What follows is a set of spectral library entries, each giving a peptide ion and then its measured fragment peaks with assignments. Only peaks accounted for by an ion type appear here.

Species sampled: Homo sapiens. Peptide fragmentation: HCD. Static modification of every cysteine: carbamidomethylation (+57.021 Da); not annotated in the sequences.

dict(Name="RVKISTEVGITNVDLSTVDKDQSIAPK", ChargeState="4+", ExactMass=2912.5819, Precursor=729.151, peaks=[(244.165, 999, "y2"), (129.102, 849, "y1-H2O"), (1001.526, 794, "y9"), (915.971, 647, "y17²⁺"), (757.421, 518, "b14²⁺ iso1"), (1001.030, 427, "y19²⁺"), (756.919, 374, "b14²⁺"), (759.391, 357, "y14²⁺ iso1"), (865.951, 339, "y16²⁺ iso1"), (970.575, 337, "b9"), (758.893, 305, "y14²⁺"), (814.484, 301, "b7"), (1288.668, 270, "y12"), (407.738, 268, "b7²⁺"), (913.552, 258, "b8"), (315.202, 233, "y3"), (457.274, 225, "b8²⁺"), (808.432, 207, "y15²⁺"), (485.787, 198, "b9²⁺"), (865.455, 193, "y16²⁺"), (1201.660, 185, "y11"), (649.879, 177, "b12²⁺"), (120.081, 158, "b2-NH3²⁺"), (644.838, 157, "y12²⁺"), (201.123, 145, "int IS"), (542.325, 142, "b10²⁺"), (226.154, 134, "y2-H2O"), (216.098, 130, "int TN"), (1100.612, 130, "y10"), (701.386, 126, "y13²⁺"), (147.112, 121, "y1"), (724.888, 121, "precursor-NH3⁴⁺"), (1516.771, 108, "y14"), (334.214, 104, "b6-H2O²⁺"), (173.128, 102, "int IS-CO"), (886.490, 87, "y8")])
Match probability: 0.99

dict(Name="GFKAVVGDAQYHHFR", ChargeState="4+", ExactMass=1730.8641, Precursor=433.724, peaks=[(565.759, 999, "y9²⁺"), (503.297, 904, "b5"), (120.081, 740, "immonium F"), (459.245, 701, "y3"), (479.735, 571, "y7²⁺"), (596.303, 534, "y4"), (136.075, 483, "immonium Y"), (759.367, 459, "y5"), (175.119, 428, "y1"), (322.187, 416, "y2"), (404.229, 416, "b4"), (110.071, 354, "immonium H"), (435.704, 293, "y6-NH3²⁺"), (177.102, 251, "a2"), (143.118, 233, "int AV-CO"), (200.103, 216, "int AQ"), (101.071, 208, "immonium Q"), (386.218, 199, "b4-H2O"), (537.246, 191, "y8²⁺"), (298.656, 180, "y4²⁺"), (380.187, 178, "y5²⁺"), (475.303, 150, "a5"), (557.251, 143, "y9-NH3²⁺"), (171.112, 138, "int AV"), (159.076, 129, "int DA-CO"), (173.055, 125, "int GD"), (244.092, 122, "int GDA"), (299.207, 110, "int KAV"), (615.294, 104, "y10²⁺"), (444.212, 95, "y6²⁺"), (556.753, 94, "y9-H2O²⁺"), (887.425, 86, "y6"), (187.071, 79, "int DA")])
Match probability: 0.99

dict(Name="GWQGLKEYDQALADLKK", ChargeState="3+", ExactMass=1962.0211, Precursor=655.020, peaks=[(129.103, 999, "y1-H2O"), (216.114, 882, "a2"), (244.109, 863, "b2"), (687.441, 665, "y6"), (574.358, 651, "y5"), (851.960, 557, "y15-NH3²⁺"), (758.477, 530, "y7"), (796.438, 458, "y14²⁺"), (388.292, 350, "y3"), (275.208, 274, "y2"), (242.187, 226, "int LK"), (503.320, 222, "y4"), (851.461, 209, "y15-H2O²⁺"), (869.516, 205, "y8-NH3"), (147.113, 195, "y1"), (1077.499, 190, "b9"), (300.155, 185, "int LAD"), (860.467, 175, "y15²⁺"), (1293.672, 164, "y11"), (136.076, 162, "immonium Y"), (711.387, 157, "y12²⁺"), (886.535, 156, "y8"), (1164.630, 153, "y10"), (435.262, 132, "y8-NH3²⁺"), (372.166, 130, "b3"), (159.092, 128, "immonium W"), (429.188, 124, "b4"), (799.412, 117, "b7"), (787.925, 108, "y14-NH3²⁺"), (962.477, 108, "b8"), (1001.576, 107, "y9"), (428.254, 101, "int GLKE"), (130.087, 90, "y1-NH3"), (539.256, 87, "b9²⁺"), (299.172, 80, "int QGL"), (1276.605, 80, "b11"), (371.193, 77, "int ALAD"), (344.225, 74, "y6²⁺"), (434.767, 72, "y8-H2O²⁺"), (638.805, 67, "b11²⁺"), (945.440, 64, "b8-NH3"), (186.088, 63, "int QG")])
Match probability: 0.90